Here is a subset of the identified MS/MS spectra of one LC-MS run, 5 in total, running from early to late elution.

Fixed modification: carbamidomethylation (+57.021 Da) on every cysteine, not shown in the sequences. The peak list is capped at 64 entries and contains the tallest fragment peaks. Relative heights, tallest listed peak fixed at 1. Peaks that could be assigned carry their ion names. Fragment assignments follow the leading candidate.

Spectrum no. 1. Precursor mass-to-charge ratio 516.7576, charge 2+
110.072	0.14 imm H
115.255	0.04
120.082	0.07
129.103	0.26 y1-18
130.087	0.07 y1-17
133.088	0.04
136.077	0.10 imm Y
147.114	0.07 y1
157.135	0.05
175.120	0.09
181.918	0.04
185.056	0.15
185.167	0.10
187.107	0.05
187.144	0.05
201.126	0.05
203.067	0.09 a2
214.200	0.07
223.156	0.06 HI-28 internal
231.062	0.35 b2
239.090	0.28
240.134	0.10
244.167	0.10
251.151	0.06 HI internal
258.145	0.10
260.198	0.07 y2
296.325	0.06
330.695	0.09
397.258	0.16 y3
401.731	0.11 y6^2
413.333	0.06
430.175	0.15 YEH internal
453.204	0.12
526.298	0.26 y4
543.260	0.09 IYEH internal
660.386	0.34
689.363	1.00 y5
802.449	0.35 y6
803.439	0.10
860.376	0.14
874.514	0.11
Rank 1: DDIYEHIK
How sure: 99%
Could also be: none in contention
Theoretical neutral mass: 1031.4924 Da
Matched intensity: 59%
Bonds covered: 6 of 7
Taxon: Homo sapiens
Precursor neutral mass: 1031.501 Da

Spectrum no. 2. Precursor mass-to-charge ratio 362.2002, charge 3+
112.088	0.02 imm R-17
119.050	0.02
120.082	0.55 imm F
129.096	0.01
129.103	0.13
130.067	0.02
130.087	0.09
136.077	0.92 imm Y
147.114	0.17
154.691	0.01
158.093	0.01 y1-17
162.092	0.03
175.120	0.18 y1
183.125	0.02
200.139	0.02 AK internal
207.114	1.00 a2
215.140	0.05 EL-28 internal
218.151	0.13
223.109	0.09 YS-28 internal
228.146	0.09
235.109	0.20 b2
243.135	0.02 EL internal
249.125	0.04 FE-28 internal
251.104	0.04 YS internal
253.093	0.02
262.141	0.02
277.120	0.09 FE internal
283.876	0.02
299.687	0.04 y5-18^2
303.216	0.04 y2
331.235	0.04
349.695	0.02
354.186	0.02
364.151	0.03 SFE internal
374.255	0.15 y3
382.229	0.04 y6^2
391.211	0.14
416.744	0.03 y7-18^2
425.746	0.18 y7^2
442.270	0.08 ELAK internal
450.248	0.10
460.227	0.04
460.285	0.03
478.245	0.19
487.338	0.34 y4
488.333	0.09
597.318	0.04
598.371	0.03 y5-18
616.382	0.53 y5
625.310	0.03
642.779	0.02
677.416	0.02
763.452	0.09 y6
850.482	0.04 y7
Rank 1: AYSFELAKR
How sure: 99%
Could also be: none in contention
Theoretical neutral mass: 1083.5713 Da
Matched intensity: 75%
Bonds covered: 7 of 8
Taxon: Homo sapiens
Precursor neutral mass: 1083.579 Da

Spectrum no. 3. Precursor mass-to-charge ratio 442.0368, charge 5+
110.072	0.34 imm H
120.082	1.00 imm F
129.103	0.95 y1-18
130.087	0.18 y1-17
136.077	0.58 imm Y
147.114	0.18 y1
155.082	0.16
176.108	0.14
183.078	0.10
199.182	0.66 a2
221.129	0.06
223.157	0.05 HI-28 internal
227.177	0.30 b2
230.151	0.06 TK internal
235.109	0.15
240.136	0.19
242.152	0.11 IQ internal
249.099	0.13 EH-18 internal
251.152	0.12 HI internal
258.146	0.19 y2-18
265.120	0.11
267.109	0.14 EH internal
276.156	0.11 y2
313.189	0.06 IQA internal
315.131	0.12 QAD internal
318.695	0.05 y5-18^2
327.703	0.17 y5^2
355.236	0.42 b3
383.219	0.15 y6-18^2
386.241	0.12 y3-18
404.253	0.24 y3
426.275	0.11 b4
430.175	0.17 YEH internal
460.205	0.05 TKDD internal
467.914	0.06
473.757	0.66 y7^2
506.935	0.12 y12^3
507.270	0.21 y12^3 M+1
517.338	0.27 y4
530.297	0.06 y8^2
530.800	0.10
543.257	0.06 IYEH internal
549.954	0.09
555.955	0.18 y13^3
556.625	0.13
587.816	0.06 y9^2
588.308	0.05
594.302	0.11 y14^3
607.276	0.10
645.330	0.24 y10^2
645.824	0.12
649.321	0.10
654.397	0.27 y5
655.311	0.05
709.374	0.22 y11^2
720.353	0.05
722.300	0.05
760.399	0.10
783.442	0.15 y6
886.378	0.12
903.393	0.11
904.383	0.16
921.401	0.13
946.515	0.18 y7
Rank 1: IIQADFTKDDIYEHIKEK
How sure: 99%
Could also be: none in contention
Theoretical neutral mass: 2205.1317 Da
Matched intensity: 80%
Bonds covered: 16 of 17
Taxon: Homo sapiens
Precursor neutral mass: 2205.148 Da

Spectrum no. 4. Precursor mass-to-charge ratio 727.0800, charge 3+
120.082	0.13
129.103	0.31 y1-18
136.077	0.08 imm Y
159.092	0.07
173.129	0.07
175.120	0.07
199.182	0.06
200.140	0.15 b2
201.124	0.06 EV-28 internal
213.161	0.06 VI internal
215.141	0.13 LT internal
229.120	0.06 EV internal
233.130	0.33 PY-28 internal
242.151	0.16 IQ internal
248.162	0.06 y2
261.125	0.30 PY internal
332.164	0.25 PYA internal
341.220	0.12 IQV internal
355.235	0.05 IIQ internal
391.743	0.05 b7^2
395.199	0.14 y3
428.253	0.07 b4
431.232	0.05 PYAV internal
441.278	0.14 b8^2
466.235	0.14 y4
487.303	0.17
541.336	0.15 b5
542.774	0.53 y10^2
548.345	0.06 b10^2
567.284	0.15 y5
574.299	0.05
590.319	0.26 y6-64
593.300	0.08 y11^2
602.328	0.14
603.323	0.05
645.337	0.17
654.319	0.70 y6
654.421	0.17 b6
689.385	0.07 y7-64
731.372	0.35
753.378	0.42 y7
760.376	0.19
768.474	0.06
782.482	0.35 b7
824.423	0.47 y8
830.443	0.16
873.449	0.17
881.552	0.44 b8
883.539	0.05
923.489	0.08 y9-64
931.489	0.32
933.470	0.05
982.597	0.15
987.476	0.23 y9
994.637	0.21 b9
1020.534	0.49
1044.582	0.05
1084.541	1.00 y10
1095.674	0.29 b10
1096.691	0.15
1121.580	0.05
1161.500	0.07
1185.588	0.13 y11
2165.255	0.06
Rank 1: AKEVIIQVLTPYAVSTAM(+15.99)TK
How sure: 99%
Could also be: none in contention
Theoretical neutral mass: 2178.1970 Da
Matched intensity: 72%
Bonds covered: 16 of 19
Taxon: Homo sapiens
Precursor neutral mass: 2178.218 Da

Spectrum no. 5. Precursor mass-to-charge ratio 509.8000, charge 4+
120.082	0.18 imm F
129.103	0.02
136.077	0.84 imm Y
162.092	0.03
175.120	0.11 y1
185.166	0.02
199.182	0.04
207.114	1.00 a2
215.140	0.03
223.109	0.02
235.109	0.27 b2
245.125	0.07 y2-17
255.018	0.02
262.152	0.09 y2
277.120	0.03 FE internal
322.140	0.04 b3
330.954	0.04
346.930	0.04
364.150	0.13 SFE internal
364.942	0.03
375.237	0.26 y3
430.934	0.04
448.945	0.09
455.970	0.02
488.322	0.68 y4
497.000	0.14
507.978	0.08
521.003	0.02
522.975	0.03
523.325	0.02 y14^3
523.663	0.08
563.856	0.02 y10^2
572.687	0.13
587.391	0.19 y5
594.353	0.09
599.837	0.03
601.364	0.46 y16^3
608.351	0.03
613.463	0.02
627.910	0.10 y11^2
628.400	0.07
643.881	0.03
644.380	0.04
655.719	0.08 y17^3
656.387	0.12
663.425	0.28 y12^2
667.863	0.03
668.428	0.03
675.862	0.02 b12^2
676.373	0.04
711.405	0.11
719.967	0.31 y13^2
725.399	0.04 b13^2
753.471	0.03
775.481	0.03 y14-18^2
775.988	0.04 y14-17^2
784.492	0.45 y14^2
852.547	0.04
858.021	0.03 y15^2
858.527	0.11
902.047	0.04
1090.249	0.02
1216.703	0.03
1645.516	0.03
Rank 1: AYSFELAKRGLNVVLISR
How sure: 99%
Could also be: none in contention
Theoretical neutral mass: 2035.1578 Da
Matched intensity: 76%
Bonds covered: 14 of 17
Taxon: Homo sapiens
Precursor neutral mass: 2035.171 Da

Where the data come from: Sample: Homo sapiens. Protease used: trypsin. Method used for fragmentation: HCD.